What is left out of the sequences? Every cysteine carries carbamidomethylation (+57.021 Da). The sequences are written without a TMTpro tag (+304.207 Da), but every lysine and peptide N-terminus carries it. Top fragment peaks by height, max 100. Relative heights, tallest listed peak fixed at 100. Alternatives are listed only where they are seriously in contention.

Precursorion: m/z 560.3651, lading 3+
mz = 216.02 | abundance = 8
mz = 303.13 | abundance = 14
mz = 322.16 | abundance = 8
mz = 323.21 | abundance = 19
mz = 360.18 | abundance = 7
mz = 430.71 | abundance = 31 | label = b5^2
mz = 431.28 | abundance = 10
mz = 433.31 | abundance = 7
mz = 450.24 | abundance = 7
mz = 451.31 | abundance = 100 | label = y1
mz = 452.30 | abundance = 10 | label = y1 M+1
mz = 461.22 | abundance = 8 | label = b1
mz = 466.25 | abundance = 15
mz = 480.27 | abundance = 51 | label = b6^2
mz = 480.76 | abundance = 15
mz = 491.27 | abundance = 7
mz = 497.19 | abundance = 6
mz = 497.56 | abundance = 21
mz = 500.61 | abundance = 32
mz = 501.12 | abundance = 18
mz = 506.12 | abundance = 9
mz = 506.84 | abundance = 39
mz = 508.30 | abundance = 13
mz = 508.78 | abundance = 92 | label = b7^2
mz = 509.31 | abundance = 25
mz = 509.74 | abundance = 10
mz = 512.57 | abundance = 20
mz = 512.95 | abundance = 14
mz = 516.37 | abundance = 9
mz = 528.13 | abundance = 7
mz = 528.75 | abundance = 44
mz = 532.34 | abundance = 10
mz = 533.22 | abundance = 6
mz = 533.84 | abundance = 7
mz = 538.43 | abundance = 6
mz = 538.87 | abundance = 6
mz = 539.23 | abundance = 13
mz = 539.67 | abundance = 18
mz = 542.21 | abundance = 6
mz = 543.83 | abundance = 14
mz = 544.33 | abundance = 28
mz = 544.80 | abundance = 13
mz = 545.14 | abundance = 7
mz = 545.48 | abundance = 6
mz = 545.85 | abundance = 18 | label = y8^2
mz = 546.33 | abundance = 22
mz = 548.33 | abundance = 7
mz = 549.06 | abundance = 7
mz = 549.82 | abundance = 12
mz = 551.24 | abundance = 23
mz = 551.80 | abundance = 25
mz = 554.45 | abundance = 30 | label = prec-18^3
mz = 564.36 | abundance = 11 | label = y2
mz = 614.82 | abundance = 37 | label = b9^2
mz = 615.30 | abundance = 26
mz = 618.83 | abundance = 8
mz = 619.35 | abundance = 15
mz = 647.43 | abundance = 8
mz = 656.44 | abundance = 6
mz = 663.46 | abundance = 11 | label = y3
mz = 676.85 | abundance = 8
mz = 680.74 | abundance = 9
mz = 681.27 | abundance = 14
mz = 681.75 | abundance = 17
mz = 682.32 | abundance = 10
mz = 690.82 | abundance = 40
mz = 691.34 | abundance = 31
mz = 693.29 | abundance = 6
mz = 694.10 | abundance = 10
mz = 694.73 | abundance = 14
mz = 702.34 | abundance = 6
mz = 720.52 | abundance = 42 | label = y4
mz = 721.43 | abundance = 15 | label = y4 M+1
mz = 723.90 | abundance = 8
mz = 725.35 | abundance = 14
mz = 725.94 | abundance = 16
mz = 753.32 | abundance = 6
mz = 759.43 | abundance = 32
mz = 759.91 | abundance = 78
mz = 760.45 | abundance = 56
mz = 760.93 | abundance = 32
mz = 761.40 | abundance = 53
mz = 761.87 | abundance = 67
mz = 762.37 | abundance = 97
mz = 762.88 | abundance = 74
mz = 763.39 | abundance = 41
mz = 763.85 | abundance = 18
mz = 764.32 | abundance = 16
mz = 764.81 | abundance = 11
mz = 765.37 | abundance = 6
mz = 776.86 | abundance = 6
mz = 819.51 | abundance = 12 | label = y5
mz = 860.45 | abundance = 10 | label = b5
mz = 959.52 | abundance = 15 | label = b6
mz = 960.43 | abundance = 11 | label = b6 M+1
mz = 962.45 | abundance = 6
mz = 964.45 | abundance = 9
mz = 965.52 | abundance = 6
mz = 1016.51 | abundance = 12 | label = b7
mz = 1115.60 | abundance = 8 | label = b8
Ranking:
- RQTVAVGVIK | 98%
Calculated monoisotopic mass: 1678.0751 Da | Intensity explained: 26% | Backbone bonds with an ion: 7 of 9 | Neutral mass: 1678.073 Da | Order not fixed by the main ion series: T3-A5

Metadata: Taxonomy: Homo sapiens. Conditions of this sample: strain: Ramos; material: cells; extract: streptavidin enrichment of probe-labelled proteins (protein-directed ABPP); method: TMT multiplex, MS3, Orbitrap; multiplexed conditions: DMSO or competitors FWG-1A, FWG-1B, FWG-2A, FWG-2B (50 µM, 3 h) followed by alkyne probes FWG-3A, FWG-3B, FWG-4A, FWG-4B (10 µM, 1 h); fraction: 10. enzyme=trypsin. The technique used to fragment the peptides was CID. Fragments were measured at unit resolution, so match them within 0.5 m/z.